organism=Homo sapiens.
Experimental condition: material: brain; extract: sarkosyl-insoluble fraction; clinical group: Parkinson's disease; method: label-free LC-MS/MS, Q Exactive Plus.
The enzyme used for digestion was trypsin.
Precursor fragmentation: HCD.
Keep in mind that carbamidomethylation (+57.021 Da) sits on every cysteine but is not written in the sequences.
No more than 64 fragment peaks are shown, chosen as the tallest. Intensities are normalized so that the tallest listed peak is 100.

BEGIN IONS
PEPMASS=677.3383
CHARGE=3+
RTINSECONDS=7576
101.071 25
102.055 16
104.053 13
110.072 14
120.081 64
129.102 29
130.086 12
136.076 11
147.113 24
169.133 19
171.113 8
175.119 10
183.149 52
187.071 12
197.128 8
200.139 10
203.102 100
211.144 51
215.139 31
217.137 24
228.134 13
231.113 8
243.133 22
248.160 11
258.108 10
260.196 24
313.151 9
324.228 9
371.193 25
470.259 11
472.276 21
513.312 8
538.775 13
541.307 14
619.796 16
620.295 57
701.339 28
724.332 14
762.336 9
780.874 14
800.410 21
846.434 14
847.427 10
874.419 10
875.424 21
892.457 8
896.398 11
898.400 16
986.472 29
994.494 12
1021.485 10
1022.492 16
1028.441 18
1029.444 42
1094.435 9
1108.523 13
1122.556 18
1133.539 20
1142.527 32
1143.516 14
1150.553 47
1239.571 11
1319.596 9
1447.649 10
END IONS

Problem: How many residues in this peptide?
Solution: Residue count: 19.

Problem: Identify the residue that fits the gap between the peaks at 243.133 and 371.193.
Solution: gap=128.060; residue=glutamine (Q); residue mass=128.059

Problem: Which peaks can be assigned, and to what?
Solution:
| m/z | ion |
|---|---|
| 147.11 | y_1 |
| 260.20 | y_2 |
| 541.31 | y_5 |
| 701.34 | y_6 |
| 800.41 | y_7 |
| 986.47 | y_9 |
| 1133.54 | y_10 |
| 1319.60 | y_12 |
| 1447.65 | y_14 |
| 724.33 | y_14 2+ |
| 780.87 | y_15 2+ |
| 243.13 | b_2 |
| 371.19 | b_3 |
| 470.26 | b_4 |
| 129.10 | y_1-H2O |
| 130.09 | y_1-NH3 |
| 215.14 | a_2 |
| 258.11 | internal AGE |
| 101.07 | imm Q |
| 102.06 | imm E |
| 110.07 | imm H |
| 120.08 | imm F |

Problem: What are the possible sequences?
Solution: IEQVIGAGEFGEVCSGHLK
Assignment confidence: 99%

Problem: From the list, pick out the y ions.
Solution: y1, y2, y5, y6, y7, y9, y10, y12, y14 and y15.

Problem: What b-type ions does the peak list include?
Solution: b2, b3 and b4.

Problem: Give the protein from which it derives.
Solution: Ephrin type-B receptor 2 (EPHB2, P29323), residues 623 to 641.

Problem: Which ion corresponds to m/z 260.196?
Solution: m/z 260.196 is identified as y_2, representing the last 2 residues (LK), charge 1+.